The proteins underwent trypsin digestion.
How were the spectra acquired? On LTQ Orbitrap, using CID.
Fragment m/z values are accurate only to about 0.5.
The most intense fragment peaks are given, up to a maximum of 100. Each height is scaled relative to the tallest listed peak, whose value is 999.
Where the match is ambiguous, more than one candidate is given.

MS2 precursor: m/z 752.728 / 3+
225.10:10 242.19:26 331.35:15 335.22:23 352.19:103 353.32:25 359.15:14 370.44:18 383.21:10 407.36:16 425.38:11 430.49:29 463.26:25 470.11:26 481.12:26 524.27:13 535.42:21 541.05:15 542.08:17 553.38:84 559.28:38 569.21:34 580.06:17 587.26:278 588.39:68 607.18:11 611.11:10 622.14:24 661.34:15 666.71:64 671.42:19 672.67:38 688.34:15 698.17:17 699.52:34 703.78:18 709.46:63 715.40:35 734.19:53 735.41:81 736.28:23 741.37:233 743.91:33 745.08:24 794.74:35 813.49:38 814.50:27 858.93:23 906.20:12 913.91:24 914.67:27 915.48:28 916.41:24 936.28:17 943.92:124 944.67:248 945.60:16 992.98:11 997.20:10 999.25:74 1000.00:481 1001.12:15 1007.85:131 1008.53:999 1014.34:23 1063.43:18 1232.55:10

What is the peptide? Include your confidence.
LQQGNQVFVTAEKNPGDVSPK (near certain)

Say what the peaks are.
430.49 y4, 699.52 y7, 813.49 y8, 622.14 y12^2, 794.74 y15^2, 943.92 y18^2, 672.67 y19^3, 242.19 b2, 352.19 b3-18 or y10-17^3